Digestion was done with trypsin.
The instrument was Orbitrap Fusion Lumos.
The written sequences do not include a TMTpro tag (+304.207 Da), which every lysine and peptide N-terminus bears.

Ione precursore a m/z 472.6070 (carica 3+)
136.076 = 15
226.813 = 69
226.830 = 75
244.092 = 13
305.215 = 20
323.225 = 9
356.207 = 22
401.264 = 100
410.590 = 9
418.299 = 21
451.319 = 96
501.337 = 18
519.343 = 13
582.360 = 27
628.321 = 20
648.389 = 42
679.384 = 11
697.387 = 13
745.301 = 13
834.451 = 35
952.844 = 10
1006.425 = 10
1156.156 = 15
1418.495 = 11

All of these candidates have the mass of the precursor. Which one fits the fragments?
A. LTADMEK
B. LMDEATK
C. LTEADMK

Final answer: C, LTEADMK.

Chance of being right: 0.99
Peak assignments: [(305.215, "whole tag"), (418.299, "b1"), (451.319, "y1"), (501.337, "b2-H2O"), (519.343, "b2"), (582.360, "y2"), (648.389, "b3"), (679.384, "y3-H2O"), (697.387, "y3"), (834.451, "b5")]